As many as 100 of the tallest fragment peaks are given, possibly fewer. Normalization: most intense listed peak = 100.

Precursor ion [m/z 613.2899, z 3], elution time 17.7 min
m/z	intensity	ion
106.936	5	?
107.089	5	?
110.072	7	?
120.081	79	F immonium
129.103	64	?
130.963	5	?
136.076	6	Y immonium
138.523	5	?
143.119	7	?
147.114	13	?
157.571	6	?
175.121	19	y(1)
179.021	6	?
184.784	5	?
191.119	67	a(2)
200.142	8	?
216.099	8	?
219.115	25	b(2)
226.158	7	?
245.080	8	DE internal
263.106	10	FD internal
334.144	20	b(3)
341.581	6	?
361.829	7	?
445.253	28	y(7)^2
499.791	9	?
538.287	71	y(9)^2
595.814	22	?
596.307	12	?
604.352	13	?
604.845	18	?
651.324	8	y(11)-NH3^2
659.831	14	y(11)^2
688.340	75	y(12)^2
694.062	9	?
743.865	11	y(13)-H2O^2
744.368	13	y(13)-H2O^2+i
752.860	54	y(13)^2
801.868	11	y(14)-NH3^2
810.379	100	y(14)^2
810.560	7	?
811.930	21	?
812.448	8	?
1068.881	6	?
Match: AFDEGQDGEPYLGQRR, probability 90%
Formula: C78H116N24O28
Monoisotopic mass: 1836.8391 Da
Cleavages seen: 7 of 15
Species: Acididesulfobacillus acetoxydans

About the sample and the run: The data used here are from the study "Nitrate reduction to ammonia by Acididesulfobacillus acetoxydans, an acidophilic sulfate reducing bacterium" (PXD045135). Taxonomy: Acididesulfobacillus acetoxydans. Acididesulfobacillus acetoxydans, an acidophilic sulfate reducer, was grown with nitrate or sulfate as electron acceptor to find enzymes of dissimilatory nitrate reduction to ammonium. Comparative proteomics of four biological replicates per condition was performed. Conditions of this sample: strain: DSM 29876; material: cells; medium: anoxic basal medium with glycerol and yeast extract; time: mid-exponential phase; treatment: sulfate as electron acceptor (20 mM sulfate). Peptides were generated by digestion with trypsin. Acquired on Orbitrap Exploris 480 with HCD.